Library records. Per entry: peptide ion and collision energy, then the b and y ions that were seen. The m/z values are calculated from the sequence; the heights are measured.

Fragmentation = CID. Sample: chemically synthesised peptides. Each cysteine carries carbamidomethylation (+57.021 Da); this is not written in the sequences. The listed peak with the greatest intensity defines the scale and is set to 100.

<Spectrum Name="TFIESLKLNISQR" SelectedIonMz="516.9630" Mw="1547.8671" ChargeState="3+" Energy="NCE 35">
<peak_mz>175.12 195.61 249.12 252.15 303.18 309.17 362.21 365.71 390.21 410.23 429.76 466.78 486.30 491.25 503.29 523.80 529.82 578.28 580.34 594.34 617.34 623.86 650.88 687.89 691.37 724.42 730.42 819.46 858.52 932.55 1046.59 1159.67</peak_mz>
<abundance>1 1 24 1 1 1 6 1 6 1 4 2 5 6 2 1 20 1 2 56 2 1 100 1 1 3 1 1 1 1 1 1</abundance>
<annotation>"y1" "y3^2" "b2" "y4^2" "y2" "y5^2" "b3" "y6^2" "y3" "b7^2" "y7^2" "b8^2" "y8^2" "b4" "y4" "b9^2" "y9^2" "b5" "b10^2" "y10^2" "y5" "b11^2" "y11^2" "b12^2" "b6" "y12^2" "y6" "b7" "y7" "b8" "b9" "b10"</annotation>
</Spectrum>

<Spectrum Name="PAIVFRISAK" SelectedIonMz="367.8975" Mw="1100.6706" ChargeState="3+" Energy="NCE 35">
<peak_mz>147.11 153.09 169.10 209.64 218.15 282.18 287.69 305.18 342.71 361.22 381.25 399.26 410.76 418.27 442.77 467.30 478.29 502.82 528.32 574.37 684.42 721.44 797.50 820.50 884.54</peak_mz>
<abundance>4 1 14 1 1 4 1 1 4 4 1 2 17 1 5 100 4 93 1 1 1 4 1 3 1</abundance>
<annotation>"y1" "y3^2" "b2" "y4^2" "y2" "b3" "y5^2" "y3" "b6^2" "y6^2" "b4" "b7^2" "y7^2" "y4" "b8^2" "y8^2" "b9^2" "y9^2" "b5" "y5" "b6" "y6" "b7" "y7" "b8"</annotation>
</Spectrum>

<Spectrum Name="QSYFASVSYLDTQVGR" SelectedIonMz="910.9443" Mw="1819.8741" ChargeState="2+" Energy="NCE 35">
<peak_mz>331.21 379.16 459.27 476.25 526.23 560.32 569.30 597.27 612.81 648.33 675.34 684.30 721.87 783.37 788.43 803.40 870.40 951.49 1033.46 1038.52 1137.59 1146.55 1224.62 1261.57 1295.66 1362.62 1442.73 1490.68 1589.75 1605.79 1646.77 1692.82</peak_mz>
<abundance>5 3 5 1 3 22 1 4 1 1 34 3 2 8 34 5 4 30 2 100 20 4 34 6 17 2 9 2 4 3 1 1</abundance>
<annotation>"y3" "b3" "y4" "y8^2" "b4" "y5" "y10^2" "b5" "y11^2" "y12^2" "y6" "b6" "y13^2" "b7" "y7" "y14^2" "b8" "y8" "b9" "y9" "y10" "b10" "y11" "b11" "y12" "b12" "y13" "b13" "b14" "y14" "b15" "y15"</annotation>
</Spectrum>

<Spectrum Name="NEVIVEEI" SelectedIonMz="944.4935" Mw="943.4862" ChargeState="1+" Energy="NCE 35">
<peak_mz>343.16 390.19 456.25 489.26 555.31 602.34 684.36 701.41 813.40 830.45</peak_mz>
<abundance>25 2 29 5 40 11 61 6 100 1</abundance>
<annotation>"b3" "y3" "b4" "y4" "b5" "y5" "b6" "y6" "b7" "y7"</annotation>
</Spectrum>

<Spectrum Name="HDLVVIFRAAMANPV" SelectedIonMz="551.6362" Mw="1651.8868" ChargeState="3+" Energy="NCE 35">
<peak_mz>215.14 233.13 253.09 329.18 339.20 366.18 400.22 465.25 488.76 490.79 526.31 531.26 545.30 561.82 564.31 602.30 627.34 644.37 662.86 677.40 700.91 719.88 758.42 768.41 824.47 829.43 976.50 980.57 1122.64 1253.68 1324.72</peak_mz>
<abundance>12 1 1 3 1 1 2 3 2 2 3 7 1 8 1 1 11 1 23 1 8 100 1 5 1 1 1 1 1 1 1</abundance>
<annotation>"y2" "b4^2" "b2" "y3" "b6^2" "b3" "y4" "b4" "y9^2" "b8^2" "b9^2" "y5" "y10^2" "b10^2" "b5" "y6" "b11^2" "y12^2" "b12^2" "b6" "y13^2" "b13^2" "y14^2" "b14^2" "b7" "y8" "y9" "b8" "b10" "b11" "b12"</annotation>
</Spectrum>

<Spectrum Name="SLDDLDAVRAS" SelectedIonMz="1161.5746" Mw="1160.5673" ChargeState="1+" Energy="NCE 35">
<peak_mz>333.19 431.18 432.26 503.29 544.26 618.32 659.29 730.33 731.40 829.39 846.43 961.46 985.49 1056.53 1074.54</peak_mz>
<abundance>1 1 1 70 1 3 1 3 83 6 100 8 35 25 15</abundance>
<annotation>"y3" "b4" "y4" "y5" "b5" "y6" "b6" "b7" "y7" "b8" "y8" "y9" "b9" "b10" "y10"</annotation>
</Spectrum>

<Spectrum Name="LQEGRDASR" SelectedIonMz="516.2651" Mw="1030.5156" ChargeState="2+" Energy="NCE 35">
<peak_mz>175.12 242.15 262.15 302.66 331.17 333.19 371.19 385.69 395.69 428.21 448.22 459.72 584.32 604.32 661.34 699.34 770.38 790.38 857.41</peak_mz>
<abundance>16 12 5 4 43 77 5 6 21 11 5 21 19 6 15 100 3 5 18</abundance>
<annotation>"y1" "b2" "y2" "y5^2" "y6^2" "y3" "b3" "b7^2" "y7^2" "b4" "y4" "y8^2" "b5" "y5" "y6" "b6" "b7" "y7" "b8"</annotation>
</Spectrum>

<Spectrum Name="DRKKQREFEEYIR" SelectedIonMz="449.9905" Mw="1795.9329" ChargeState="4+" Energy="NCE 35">
<peak_mz>144.61 175.12 200.62 219.47 226.14 264.67 271.50 272.14 288.20 314.51 328.70 355.18 363.54 381.19 400.23 406.55 406.75 423.88 428.71 451.27 466.58 471.27 493.23 503.92 509.28 528.33 541.61 544.80 561.31 571.29 580.31 609.32 635.31 656.38 673.84 699.36 709.35 755.38 856.42 941.53 985.46</peak_mz>
<abundance>1 23 1 1 6 13 3 4 36 6 2 1 15 1 20 100 100 2 7 2 10 5 1 19 3 4 4 10 1 5 36 28 21 1 26 2 5 10 1 1 1</abundance>
<annotation>"y2^2" "y1" "b3^2" "b5^3" "y3^2" "b4^2" "b6^3" "b2" "y2" "b7^3" "b5^2" "y5^2" "b8^3" "y8^3" "b3" "b9^3" "b6^2" "y9^3" "y6^2" "y3" "y10^3" "b7^2" "y7^2" "b11^3" "y11^3" "b4" "b12^3" "b8^2" "y12^3" "y8^2" "y4" "b9^2" "y9^2" "b5" "b10^2" "y10^2" "y5" "b11^2" "y6" "b7" "y7"</annotation>
</Spectrum>

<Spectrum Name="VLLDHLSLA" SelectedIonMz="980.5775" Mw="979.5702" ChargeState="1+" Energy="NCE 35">
<peak_mz>290.17 403.26 441.27 540.31 578.33 655.34 691.41 768.43 778.45 881.51 891.53</peak_mz>
<abundance>1 1 1 10 26 7 72 7 55 1 100</abundance>
<annotation>"y3" "y4" "b4" "y5" "b5" "y6" "b6" "y7" "b7" "y8" "b8"</annotation>
</Spectrum>

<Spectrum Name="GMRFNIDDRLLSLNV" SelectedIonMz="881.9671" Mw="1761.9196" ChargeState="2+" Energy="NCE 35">
<peak_mz>345.17 345.21 417.70 465.27 475.21 553.26 579.33 606.28 609.81 636.35 658.41 666.35 709.86 709.89 719.37 766.41 787.94 814.51 823.43 834.39 853.46 929.54 949.42 1044.57 1105.52 1157.65 1218.60 1271.70 1418.72 1418.76 1531.80</peak_mz>
<abundance>2 2 1 1 1 6 2 3 1 3 1 8 8 8 7 9 7 56 19 100 13 75 48 4 1 3 1 2 8 8 1</abundance>
<annotation>"b3" "y3" "b7^2" "y8^2" "b8^2" "b9^2" "y10^2" "b5" "b10^2" "y11^2" "y6" "b11^2" "b12^2" "y12^2" "b6" "b13^2" "y13^2" "y7" "b14^2" "b7" "y14^2" "y8" "b8" "y9" "b9" "y10" "b10" "y11" "b12" "y12" "b13"</annotation>
</Spectrum>

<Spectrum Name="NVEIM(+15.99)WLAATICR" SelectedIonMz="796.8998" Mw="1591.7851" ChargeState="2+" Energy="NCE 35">
<peak_mz>335.15 343.16 346.18 448.23 456.25 549.28 569.28 603.28 620.32 625.82 690.34 691.36 739.88 789.36 804.44 902.44 973.48 990.52 1044.52 1137.55 1145.57 1250.64 1258.65 1379.68 1418.68 1478.75</peak_mz>
<abundance>19 12 1 28 11 100 4 14 77 6 16 80 13 6 34 41 38 35 47 46 21 24 3 21 4 1</abundance>
<annotation>"y2" "b3" "y6^2" "y3" "b4" "y4" "y9^2" "b5" "y5" "y10^2" "y11^2" "y6" "y12^2" "b6" "y7" "b7" "b8" "y8" "b9" "y9" "b10" "y10" "b11" "y11" "b12" "y12"</annotation>
</Spectrum>

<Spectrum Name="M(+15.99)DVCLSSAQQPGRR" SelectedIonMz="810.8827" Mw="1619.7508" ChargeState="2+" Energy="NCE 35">
<peak_mz>263.07 331.22 362.14 388.24 450.24 485.29 493.76 522.17 550.30 613.35 630.32 635.25 679.85 722.28 723.83 737.36 741.41 899.48 986.51 1008.41 1099.60 1136.47 1290.55 1358.70 1446.65</peak_mz>
<abundance>1 1 1 1 1 3 1 1 2 1 2 1 100 1 1 2 2 1 1 1 1 2 1 1 2</abundance>
<annotation>"b2" "y2" "b3" "y3" "y8^2" "y4" "y9^2" "b4" "y10^2" "y5" "y11^2" "b5" "y12^2" "b6" "b13^2" "y13^2" "y6" "y8" "y9" "b9" "y10" "b10" "b12" "y12" "b13"</annotation>
</Spectrum>

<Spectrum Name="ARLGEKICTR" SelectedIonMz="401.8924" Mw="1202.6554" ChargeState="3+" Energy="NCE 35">
<peak_mz>171.12 175.12 218.60 228.15 264.15 275.14 276.17 328.20 339.19 341.23 384.74 398.25 432.22 436.20 488.77 515.28 527.29 549.28 655.39 677.38 768.47 806.42</peak_mz>
<abundance>2 17 2 8 1 27 16 5 15 8 55 2 5 100 20 7 46 46 37 3 1 1</abundance>
<annotation>"b3^2" "y1" "y3^2" "b2" "b5^2" "y4^2" "y2" "b6^2" "y5^2" "b3" "b7^2" "b4" "y7^2" "y3" "y8^2" "b9^2" "b5" "y4" "b6" "y5" "b7" "y6"</annotation>
</Spectrum>